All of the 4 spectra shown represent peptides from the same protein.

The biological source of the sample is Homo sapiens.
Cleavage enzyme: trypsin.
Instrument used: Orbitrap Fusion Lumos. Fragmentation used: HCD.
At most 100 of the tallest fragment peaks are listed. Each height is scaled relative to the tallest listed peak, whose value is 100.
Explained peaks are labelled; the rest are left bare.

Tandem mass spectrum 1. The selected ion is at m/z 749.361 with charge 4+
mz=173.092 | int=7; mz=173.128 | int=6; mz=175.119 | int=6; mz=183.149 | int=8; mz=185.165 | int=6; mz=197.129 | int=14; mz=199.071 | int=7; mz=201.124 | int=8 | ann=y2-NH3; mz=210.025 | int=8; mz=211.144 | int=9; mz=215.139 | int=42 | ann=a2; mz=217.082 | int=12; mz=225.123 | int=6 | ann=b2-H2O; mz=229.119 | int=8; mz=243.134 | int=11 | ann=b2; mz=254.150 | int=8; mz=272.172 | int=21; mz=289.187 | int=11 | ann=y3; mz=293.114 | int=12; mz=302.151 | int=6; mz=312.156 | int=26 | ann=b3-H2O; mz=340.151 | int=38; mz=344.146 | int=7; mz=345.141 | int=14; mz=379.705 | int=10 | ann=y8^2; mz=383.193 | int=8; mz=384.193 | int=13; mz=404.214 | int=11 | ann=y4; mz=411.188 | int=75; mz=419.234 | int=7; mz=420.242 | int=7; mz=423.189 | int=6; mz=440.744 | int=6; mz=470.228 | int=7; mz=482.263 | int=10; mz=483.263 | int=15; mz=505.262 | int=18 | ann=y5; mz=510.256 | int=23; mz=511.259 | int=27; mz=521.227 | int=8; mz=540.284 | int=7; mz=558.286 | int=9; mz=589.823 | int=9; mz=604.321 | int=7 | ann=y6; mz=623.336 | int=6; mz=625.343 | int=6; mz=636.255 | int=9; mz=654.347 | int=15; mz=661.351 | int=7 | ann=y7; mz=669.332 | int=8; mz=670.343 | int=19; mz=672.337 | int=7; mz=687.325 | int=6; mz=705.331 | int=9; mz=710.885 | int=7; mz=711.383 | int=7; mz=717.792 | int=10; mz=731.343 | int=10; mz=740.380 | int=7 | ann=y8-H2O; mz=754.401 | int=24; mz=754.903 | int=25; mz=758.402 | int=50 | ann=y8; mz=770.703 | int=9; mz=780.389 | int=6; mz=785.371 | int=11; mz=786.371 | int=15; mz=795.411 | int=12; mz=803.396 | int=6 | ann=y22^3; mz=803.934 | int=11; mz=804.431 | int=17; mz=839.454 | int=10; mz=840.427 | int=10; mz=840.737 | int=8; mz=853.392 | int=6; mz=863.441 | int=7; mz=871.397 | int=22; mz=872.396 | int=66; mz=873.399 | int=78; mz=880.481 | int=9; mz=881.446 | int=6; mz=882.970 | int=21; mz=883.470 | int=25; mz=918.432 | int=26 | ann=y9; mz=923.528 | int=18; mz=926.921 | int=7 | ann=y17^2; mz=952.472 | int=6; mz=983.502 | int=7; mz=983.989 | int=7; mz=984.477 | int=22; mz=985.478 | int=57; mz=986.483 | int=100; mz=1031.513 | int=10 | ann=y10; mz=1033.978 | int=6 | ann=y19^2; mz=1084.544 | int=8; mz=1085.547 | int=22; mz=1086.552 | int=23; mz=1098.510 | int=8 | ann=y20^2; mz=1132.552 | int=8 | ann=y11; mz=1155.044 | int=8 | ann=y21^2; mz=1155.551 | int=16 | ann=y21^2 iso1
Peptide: ELSEQVLETLHDAMHETLC(+57.02)PGVTDAAK (prob. 99%)

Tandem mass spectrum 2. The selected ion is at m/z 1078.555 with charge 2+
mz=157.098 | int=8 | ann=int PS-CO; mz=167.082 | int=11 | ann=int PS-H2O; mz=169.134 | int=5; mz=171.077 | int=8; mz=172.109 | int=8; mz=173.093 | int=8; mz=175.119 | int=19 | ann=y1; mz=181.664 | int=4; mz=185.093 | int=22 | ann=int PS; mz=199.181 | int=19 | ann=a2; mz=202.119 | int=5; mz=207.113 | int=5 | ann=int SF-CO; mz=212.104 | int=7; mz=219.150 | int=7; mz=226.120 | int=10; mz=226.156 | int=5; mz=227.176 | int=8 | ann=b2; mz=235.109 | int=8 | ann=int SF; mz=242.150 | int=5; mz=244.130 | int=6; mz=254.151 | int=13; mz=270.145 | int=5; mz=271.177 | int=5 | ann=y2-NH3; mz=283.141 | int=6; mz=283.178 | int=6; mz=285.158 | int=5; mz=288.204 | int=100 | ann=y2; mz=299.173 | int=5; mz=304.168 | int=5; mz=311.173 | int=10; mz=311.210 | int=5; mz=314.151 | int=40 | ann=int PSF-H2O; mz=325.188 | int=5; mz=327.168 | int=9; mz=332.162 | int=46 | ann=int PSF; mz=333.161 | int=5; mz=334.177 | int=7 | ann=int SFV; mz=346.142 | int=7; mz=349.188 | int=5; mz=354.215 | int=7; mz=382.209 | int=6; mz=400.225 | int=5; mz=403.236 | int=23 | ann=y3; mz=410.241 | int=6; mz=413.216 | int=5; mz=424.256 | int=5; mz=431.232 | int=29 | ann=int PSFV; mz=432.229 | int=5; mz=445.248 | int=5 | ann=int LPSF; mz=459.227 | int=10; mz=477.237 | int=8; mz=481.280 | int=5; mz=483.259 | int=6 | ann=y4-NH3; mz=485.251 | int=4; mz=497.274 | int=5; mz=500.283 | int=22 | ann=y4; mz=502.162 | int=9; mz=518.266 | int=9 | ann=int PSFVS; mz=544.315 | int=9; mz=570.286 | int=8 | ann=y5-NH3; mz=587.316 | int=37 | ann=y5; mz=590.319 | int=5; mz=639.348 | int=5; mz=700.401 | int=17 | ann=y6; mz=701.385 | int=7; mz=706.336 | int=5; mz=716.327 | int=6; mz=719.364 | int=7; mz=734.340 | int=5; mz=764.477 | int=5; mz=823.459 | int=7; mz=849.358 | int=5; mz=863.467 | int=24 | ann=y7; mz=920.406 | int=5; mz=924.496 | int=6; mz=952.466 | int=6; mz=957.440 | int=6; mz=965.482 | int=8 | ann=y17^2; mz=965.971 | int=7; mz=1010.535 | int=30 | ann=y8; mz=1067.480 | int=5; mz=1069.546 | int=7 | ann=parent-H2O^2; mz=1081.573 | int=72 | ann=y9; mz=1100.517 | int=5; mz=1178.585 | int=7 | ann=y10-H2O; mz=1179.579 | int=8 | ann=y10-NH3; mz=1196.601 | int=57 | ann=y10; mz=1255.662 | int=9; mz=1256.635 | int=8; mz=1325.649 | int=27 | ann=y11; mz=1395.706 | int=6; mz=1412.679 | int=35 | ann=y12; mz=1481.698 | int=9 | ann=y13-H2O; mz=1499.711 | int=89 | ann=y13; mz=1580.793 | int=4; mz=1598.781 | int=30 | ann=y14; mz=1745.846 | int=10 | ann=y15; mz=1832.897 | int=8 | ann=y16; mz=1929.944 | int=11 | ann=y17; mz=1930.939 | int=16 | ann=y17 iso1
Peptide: LLPSFVSSEN(+0.98)AFYLSPDIR (prob. 99%)

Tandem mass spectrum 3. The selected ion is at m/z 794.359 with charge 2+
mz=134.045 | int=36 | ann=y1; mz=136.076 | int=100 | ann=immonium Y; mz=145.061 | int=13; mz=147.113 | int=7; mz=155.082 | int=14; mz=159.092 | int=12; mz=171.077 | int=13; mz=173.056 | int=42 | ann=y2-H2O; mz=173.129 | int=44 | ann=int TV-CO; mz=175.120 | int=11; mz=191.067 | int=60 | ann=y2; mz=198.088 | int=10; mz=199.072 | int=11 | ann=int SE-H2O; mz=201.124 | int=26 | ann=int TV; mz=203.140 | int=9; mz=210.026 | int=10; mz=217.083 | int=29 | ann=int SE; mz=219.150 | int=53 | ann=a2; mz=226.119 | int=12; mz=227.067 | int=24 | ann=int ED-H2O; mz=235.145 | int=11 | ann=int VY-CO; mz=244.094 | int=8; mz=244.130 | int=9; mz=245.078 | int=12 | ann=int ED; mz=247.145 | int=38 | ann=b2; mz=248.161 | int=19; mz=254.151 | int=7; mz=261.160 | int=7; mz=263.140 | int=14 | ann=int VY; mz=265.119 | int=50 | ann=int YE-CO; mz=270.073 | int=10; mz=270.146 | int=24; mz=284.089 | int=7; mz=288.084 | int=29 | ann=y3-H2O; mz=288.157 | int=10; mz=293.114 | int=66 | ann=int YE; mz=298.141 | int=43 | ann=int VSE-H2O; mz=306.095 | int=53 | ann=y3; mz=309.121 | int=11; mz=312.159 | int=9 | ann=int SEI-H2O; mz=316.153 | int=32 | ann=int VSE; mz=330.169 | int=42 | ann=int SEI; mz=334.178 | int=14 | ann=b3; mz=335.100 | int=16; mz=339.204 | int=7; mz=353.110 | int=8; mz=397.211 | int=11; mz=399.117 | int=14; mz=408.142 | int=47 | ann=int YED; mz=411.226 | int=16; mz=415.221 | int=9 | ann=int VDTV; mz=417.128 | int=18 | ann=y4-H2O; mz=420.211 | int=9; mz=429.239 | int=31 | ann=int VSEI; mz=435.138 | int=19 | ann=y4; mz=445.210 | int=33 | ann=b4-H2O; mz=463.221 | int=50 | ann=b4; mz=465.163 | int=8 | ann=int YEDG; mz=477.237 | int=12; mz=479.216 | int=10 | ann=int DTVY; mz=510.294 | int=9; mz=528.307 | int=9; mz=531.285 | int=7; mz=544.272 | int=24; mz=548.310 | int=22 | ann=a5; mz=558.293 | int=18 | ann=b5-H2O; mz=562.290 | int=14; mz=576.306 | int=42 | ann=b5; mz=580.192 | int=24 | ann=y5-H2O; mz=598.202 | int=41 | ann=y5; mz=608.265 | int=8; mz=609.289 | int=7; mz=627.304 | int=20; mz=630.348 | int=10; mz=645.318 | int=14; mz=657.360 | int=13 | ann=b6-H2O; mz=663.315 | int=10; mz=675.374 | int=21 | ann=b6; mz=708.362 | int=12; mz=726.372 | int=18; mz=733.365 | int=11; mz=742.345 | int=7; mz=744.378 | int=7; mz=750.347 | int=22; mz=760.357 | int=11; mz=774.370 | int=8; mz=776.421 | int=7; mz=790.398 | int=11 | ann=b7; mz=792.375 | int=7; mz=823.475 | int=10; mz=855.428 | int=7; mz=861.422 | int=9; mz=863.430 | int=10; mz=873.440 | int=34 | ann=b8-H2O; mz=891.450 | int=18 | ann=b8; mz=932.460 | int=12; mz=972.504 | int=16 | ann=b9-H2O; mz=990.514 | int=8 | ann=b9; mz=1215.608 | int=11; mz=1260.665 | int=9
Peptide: FVSEIVDTVYEDGD (prob. 99%)

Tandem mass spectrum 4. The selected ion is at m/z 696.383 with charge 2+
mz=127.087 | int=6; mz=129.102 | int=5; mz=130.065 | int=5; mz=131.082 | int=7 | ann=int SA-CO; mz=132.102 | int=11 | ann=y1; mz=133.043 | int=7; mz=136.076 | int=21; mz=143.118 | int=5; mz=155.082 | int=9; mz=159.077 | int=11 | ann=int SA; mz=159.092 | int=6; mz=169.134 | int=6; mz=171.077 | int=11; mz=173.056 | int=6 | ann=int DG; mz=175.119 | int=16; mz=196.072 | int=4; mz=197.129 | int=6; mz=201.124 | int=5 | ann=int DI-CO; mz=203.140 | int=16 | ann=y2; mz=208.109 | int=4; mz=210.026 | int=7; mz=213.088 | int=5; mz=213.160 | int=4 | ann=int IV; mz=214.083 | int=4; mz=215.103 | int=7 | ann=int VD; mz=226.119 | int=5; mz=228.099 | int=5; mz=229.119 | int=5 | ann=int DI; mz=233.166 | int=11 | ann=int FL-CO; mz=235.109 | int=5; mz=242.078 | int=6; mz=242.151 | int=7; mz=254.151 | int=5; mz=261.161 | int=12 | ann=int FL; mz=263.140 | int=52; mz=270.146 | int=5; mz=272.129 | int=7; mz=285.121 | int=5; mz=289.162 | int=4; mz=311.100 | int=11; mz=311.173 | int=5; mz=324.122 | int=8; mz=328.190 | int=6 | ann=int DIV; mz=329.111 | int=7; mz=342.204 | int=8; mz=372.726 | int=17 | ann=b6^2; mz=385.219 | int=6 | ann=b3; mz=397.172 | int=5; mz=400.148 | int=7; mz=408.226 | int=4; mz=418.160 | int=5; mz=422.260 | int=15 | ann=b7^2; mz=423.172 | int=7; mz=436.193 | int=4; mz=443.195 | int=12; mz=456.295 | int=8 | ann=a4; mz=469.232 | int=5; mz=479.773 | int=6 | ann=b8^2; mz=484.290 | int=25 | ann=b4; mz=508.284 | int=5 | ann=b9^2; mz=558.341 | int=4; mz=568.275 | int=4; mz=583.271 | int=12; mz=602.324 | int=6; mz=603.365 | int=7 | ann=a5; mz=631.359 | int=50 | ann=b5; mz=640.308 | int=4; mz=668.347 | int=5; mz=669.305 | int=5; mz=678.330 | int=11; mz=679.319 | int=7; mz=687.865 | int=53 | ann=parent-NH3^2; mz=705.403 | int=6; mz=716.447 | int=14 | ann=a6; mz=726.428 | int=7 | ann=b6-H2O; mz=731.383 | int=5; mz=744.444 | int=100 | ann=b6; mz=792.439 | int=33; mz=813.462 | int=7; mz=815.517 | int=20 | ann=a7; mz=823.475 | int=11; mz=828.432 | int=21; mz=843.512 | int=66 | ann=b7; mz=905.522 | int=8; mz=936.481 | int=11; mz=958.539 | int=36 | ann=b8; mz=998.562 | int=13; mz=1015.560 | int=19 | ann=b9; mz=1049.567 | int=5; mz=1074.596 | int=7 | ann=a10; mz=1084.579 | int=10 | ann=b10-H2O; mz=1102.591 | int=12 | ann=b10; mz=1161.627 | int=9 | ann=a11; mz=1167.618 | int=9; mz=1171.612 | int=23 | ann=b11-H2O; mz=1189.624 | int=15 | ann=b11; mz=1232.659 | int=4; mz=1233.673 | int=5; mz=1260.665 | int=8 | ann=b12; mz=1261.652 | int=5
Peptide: RDIVFLVDGSSAL (prob. 99%)

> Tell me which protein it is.
Collagen alpha-3(VI) chain (COL6A3, P12111).